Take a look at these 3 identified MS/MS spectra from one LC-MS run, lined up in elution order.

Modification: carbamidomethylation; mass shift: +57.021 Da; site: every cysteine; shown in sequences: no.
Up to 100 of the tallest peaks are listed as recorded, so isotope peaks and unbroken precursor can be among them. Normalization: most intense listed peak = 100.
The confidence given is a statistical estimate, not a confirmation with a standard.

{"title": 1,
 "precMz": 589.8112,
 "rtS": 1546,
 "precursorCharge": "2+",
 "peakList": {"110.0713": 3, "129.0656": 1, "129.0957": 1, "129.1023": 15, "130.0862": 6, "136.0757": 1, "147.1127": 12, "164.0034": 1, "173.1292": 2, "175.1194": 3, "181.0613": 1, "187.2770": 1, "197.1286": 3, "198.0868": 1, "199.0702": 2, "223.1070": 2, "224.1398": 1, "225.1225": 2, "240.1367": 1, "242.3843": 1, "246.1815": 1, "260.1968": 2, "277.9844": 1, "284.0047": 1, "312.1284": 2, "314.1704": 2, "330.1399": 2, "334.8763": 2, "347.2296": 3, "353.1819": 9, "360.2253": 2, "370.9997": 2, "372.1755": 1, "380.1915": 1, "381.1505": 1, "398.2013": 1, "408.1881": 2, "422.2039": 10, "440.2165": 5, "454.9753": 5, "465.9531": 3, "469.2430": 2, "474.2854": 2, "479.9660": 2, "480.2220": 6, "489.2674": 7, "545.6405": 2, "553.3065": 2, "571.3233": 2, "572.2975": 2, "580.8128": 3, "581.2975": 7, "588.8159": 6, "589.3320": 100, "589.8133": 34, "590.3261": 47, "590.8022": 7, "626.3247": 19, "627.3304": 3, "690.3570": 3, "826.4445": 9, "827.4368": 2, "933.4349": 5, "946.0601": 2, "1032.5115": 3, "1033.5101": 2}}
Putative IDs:
1. (pyro)-QLQSIHENVK	very strong, 99%
Identified fragments: y1 at 147.1127 | y2 at 246.1815 | y3 at 360.2253 | y4 at 489.2674 | y5 at 626.3247 | y7 at 826.4445 | b2 at 225.1225 | b3 at 353.1819 | b4 at 440.2165 | b5 at 553.3065 | b6 at 690.3570 | b8 at 933.4349 | b9 at 1032.5115 | y1-18 at 129.1023 | y1-17 at 130.0862 | y8-17^2 at 469.2430 | b4-18 at 422.2039 | a2 at 197.1286 | parent-18^2 at 580.8128 | parent-17^2 at 581.2975 | parent^2 at 589.8133 | internal IHE at 380.1915 | internal HEN at 381.1505 | internal HENV at 480.2220 | immonium H at 110.0713 | y5 13C at 627.3304 | b9 13C at 1033.5101

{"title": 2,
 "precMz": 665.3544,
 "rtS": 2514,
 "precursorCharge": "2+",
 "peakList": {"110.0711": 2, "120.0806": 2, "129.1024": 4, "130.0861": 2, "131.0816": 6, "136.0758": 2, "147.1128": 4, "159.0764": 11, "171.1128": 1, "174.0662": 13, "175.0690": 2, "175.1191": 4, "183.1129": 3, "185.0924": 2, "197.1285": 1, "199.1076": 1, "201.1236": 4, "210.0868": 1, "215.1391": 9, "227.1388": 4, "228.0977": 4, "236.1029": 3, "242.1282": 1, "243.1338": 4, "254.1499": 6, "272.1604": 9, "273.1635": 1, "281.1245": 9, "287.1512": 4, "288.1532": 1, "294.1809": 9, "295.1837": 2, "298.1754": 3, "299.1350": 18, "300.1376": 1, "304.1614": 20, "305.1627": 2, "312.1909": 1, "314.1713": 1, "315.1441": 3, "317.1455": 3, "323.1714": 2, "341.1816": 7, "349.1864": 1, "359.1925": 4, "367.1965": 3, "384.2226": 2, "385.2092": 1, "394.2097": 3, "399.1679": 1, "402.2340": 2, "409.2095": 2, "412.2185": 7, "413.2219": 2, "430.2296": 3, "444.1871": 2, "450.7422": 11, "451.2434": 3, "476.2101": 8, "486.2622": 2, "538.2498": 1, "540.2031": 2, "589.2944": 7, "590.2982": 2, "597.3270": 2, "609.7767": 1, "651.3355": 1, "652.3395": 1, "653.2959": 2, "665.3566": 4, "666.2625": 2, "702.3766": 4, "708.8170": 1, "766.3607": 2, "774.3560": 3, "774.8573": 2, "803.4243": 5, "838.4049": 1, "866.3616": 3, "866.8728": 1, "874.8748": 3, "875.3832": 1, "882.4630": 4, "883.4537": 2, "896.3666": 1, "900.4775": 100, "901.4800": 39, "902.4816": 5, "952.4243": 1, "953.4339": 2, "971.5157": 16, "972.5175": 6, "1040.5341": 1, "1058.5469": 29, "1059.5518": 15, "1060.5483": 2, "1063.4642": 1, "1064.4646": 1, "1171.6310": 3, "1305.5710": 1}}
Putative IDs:
1. SALSAPTLLGDER	very strong, 99%
Identified fragments: y1 at 175.1191 | y2 at 304.1614 | y4 at 476.2101 | y5 at 589.2944 | y6 at 702.3766 | y7 at 803.4243 | y8 at 900.4775 | y8^2 at 450.7422 | y9 at 971.5157 | y9^2 at 486.2622 | y10 at 1058.5469 | y11 at 1171.6310 | b2 at 159.0764 | b3 at 272.1604 | b4 at 359.1925 | b5 at 430.2296 | y8-18 at 882.4630 | y8-17 at 883.4537 | y10-18 at 1040.5341 | b3-18 at 254.1499 | b4-18 at 341.1816 | b5-18 at 412.2185 | a2 at 131.0816 | a5 at 402.2340 | parent^2 at 665.3566 | internal LG at 171.1128 | internal LS-18 at 183.1129 | internal TL-18 at 197.1285 | internal PT at 199.1076 | internal LS at 201.1236 | internal TL at 215.1391 | internal PTL-18 at 294.1809 | internal PTL at 312.1909 | internal PTLLGD at 597.3270 | b3 13C at 273.1635 | internal PTL-18 13C at 295.1837 | y2 13C at 305.1627 | b5-18 13C at 413.2219 | y8^2 13C at 451.2434 | y5 13C at 590.2982 | y8 13C at 901.4800 | y8 13C2 at 902.4816 | y9 13C at 972.5175 | y10 13C at 1059.5518 | y10 13C2 at 1060.5483

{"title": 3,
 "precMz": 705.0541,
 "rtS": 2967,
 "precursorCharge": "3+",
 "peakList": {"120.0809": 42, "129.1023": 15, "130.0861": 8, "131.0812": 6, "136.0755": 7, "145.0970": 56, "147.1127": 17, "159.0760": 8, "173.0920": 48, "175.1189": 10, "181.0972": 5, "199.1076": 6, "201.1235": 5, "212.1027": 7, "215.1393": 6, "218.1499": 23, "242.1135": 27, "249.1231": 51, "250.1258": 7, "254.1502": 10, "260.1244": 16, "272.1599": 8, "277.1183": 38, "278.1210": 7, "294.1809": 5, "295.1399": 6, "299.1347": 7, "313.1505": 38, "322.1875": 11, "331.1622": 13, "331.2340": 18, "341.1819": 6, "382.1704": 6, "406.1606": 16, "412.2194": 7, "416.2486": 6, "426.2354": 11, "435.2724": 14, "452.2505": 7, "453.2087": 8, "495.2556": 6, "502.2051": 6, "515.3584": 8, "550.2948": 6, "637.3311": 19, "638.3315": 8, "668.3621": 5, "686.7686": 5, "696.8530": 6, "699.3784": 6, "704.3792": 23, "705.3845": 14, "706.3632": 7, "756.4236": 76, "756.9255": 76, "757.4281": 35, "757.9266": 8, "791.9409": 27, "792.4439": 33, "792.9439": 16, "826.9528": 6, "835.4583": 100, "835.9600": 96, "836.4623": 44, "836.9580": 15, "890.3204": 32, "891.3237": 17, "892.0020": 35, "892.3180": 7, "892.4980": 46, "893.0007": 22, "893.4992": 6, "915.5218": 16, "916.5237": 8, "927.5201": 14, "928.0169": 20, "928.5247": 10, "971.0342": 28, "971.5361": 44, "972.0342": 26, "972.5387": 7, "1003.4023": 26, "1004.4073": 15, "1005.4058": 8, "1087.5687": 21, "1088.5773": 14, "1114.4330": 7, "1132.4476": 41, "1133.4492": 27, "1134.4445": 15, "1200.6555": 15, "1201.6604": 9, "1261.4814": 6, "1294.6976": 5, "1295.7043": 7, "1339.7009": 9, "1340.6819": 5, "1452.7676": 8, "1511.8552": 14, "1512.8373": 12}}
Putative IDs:
1. TASALSAPTLLGDERDAILAK	very strong, 99%
Identified fragments: y1 at 147.1127 | y2 at 218.1499 | y3 at 331.2340 | y5 at 515.3584 | y8 at 915.5218 | y10 at 1087.5687 | y11 at 1200.6555 | y14 at 1511.8552 | y14^2 at 756.4236 | y15^2 at 791.9409 | y16^2 at 835.4583 | y17^2 at 892.0020 | y18^2 at 927.5201 | y19^2 at 971.0342 | b2 at 173.0920 | b3 at 260.1244 | b4 at 331.1622 | y1-18 at 129.1023 | y1-17 at 130.0861 | y2-17 at 201.1235 | y16-17^2 at 826.9528 | b3-18 at 242.1135 | b4-18 at 313.1505 | b5-18 at 426.2354 | a2 at 145.0970 | internal AS-28 at 131.0812 | internal AS at 159.0760 | internal PT-18 at 181.0972 | internal PT at 199.1076 | internal TL at 215.1393 | internal SAL-18 at 254.1502 | internal SAL at 272.1599 | y14^2 13C at 756.9255 | y14^2 13C2 at 757.4281 | y14^2 13C3 at 757.9266 | y15^2 13C at 792.4439 | y15^2 13C2 at 792.9439 | y16^2 13C at 835.9600 | y16^2 13C2 at 836.4623 | y16^2 13C3 at 836.9580 | y17^2 13C at 892.4980 | y17^2 13C2 at 893.0007 | y17^2 13C3 at 893.4992 | y8 13C at 916.5237 | y18^2 13C at 928.0169 | y18^2 13C2 at 928.5247 | y19^2 13C at 971.5361 | y19^2 13C2 at 972.0342 | y19^2 13C3 at 972.5387 | y10 13C at 1088.5773 | y11 13C at 1201.6604

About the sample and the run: The sample analysed here came from Homo sapiens. MS2 fragmentation method: HCD.